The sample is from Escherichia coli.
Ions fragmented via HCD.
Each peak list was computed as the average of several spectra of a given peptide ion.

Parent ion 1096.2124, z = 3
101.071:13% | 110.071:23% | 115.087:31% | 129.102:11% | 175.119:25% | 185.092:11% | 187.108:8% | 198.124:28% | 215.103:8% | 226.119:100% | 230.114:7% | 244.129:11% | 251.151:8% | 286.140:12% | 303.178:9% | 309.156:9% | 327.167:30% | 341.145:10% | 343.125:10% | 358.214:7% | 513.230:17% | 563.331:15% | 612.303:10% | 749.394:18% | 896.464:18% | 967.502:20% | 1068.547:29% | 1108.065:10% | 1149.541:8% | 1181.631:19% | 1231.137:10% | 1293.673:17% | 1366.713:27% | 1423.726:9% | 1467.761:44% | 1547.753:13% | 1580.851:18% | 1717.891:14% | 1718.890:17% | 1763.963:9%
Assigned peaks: 175.119: y1 +R, 303.178: y2 +Q, 563.331: y4 +FI, 749.394: y6 +GE, 896.464: y7 +F, 967.502: y8 +A, 1068.547: y9 +T, 1181.631: y10 +L, 1366.713: y12 +GQ, 1467.761: y13 +T, 1580.851: y14 +L, 1717.891: y15 +H, 1423.726: y26^2, 215.103: b2 +VD, 1108.065: y20-NH3^2, 1547.753: b29-H2O^2, 187.108: a2, 251.151: int. HL, 286.140: int. GEV, 101.071: Imm-Q, 110.071: Imm-H, 1718.890: y15+i
Candidates, best first:
#1 VDPQ[+0.9840]TGEVIDQGTLDHLTGQLTAFGEFIQR (low)
#2 VDPQTGEVIDQ[+0.9840]GTLDHLTGQLTAFGEFIQR (low)
The peaks do not settle the modification site.
Source protein: Quinone reductase (chrR, P0AGE6)
Position in protein: 156-185
Species: Escherichia coli